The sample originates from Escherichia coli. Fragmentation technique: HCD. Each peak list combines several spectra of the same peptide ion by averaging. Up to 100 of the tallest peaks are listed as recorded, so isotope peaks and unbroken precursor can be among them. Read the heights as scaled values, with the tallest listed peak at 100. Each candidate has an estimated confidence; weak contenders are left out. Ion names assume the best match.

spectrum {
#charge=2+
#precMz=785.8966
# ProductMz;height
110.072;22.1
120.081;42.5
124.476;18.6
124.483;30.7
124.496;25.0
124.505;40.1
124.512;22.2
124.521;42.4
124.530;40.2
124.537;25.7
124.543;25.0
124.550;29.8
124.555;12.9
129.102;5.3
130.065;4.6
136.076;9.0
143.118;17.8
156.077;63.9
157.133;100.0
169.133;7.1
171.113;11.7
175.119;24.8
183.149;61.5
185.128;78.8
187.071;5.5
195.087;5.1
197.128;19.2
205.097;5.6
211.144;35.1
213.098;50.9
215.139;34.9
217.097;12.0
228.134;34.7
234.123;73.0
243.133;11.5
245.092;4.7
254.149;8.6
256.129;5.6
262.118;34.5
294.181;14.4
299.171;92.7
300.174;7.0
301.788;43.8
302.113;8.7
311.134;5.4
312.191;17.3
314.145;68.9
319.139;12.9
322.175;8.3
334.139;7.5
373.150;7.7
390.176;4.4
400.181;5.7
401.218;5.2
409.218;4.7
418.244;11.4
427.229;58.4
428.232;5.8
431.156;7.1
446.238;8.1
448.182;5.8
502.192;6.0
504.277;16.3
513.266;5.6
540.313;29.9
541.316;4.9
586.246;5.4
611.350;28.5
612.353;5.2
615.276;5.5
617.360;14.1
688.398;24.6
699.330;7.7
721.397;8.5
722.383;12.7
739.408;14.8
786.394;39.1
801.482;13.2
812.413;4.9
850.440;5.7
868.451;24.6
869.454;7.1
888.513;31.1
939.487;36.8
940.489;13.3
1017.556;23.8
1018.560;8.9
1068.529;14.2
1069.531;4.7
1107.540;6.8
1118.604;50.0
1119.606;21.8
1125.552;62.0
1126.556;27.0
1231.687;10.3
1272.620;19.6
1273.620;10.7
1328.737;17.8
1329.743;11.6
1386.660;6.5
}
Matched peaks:
- 156.077: y1
- 213.098: y2
- 314.145: y3
- 427.229: y4
- 540.313: y5
- 611.350: y6
- 739.408: y7
- 868.451: y8
- 939.487: y9
- 1068.529: y10
- 1125.552: y11
- 1272.620: y12
- 1386.660: y13
- 185.128: b2
- 299.171: b3
- 446.238: b4
- 195.087: y2-H2O
- 409.218: y4-H2O
- 721.397: y7-H2O
- 722.383: y7-NH3
- 850.440: y8-H2O
- 1107.540: y11-H2O
- 615.276: b6-NH3
- 157.133: a2
- 418.244: a4
- 187.071: int. GE
- 197.128: int. LT-H2O
- 205.097: int. FG
- 215.139: int. LT
- 228.134: int. LN
- 234.123: int. NF-CO
- 262.118: int. NF
- 319.139: int. NFG
- 334.139: int. FGE
- 400.181: int. AEQA
- 448.182: int. NFGE
- 110.072: imm. H
- 120.081: imm. F
- 300.174: b3 iso1
- 428.232: y4 iso1
- 541.316: y5 iso1
- 612.353: y6 iso1
- 869.454: y8 iso1
- 940.489: y9 iso1
- 1069.531: y10 iso1
- 1126.556: y11 iso1
- 1273.620: y12 iso1
Possible peptides:
- ALNFGEAEQALLTGH [0.99]
Chemical formula: C69H107N19O23 | Calculated monoisotopic mass: 1569.7787 Da | Share of listed intensity explained: 56% | Backbone bonds with an ion: 13 of 14 | Residues whose order the peaks leave open: A1-L2